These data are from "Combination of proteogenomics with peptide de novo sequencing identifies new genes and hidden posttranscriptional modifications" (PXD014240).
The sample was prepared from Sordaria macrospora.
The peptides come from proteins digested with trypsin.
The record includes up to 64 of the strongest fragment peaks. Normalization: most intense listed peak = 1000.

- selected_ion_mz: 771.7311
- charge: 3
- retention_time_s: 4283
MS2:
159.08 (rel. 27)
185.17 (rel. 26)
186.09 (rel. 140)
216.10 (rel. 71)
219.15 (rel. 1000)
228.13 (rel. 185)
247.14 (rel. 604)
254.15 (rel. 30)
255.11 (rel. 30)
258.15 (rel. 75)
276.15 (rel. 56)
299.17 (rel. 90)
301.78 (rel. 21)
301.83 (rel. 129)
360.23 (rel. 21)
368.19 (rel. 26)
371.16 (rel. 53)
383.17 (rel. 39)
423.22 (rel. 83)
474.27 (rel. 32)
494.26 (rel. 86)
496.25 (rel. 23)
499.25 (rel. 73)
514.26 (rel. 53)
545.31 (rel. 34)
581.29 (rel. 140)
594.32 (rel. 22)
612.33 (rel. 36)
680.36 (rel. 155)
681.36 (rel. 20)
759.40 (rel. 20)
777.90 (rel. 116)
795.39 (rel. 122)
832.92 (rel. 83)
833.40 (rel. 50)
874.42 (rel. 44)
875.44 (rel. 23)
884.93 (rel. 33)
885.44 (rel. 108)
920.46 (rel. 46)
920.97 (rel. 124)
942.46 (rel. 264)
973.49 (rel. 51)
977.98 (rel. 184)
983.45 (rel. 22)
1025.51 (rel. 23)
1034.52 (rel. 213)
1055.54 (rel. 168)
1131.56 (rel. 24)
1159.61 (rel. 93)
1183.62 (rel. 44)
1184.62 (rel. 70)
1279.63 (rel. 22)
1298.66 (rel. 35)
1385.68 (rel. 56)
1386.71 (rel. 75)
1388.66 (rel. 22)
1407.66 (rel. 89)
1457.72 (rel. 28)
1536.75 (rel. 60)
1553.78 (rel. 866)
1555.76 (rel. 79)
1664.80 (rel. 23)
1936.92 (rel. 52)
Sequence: FVINASQPASDKIFDVSAFEK (firm, 99%)
Monoisotopic mass: 2312.1689 Da
Precursor error: +1.1 ppm
Share of listed intensity explained: 72%
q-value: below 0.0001
Protein: 60S ribosomal protein L22 (SMACR_06549, A0A8S8ZXL2)
Location: 20-40
Protein's organism: Sordaria macrospora
Order not shown by the fragments: F1-V2, S6-Q7, P8-A9, E20-K21
Ion assignments: 276.15 -> y2, 423.22 -> y3, 494.26 -> y4, 581.29 -> y5, 680.36 -> y6, 795.39 -> y7, 942.46 -> y8, 1055.54 -> y9, 1183.62 -> y10, 1298.66 -> y11, 1385.68 -> y12, 1553.78 -> y14, 884.93 -> y16++, 920.46 -> y17++, 247.14 -> b2, 360.23 -> b3, 474.27 -> b4, 545.31 -> b5, 258.15 -> y2-H2O, 1536.75 -> y14-NH3, 1664.80 -> y15-NH3, 832.92 -> y15-NH3++, 1936.92 -> y18-NH3, 1025.51 -> y19-NH3++, 219.15 -> a2, 186.09 -> int(NA), 216.10 -> int(SQ), 228.13 -> int(IN), 299.17 -> int(INA), 371.16 -> int(PASD), 499.25 -> int(PASDK), 612.33 -> int(PASDKI)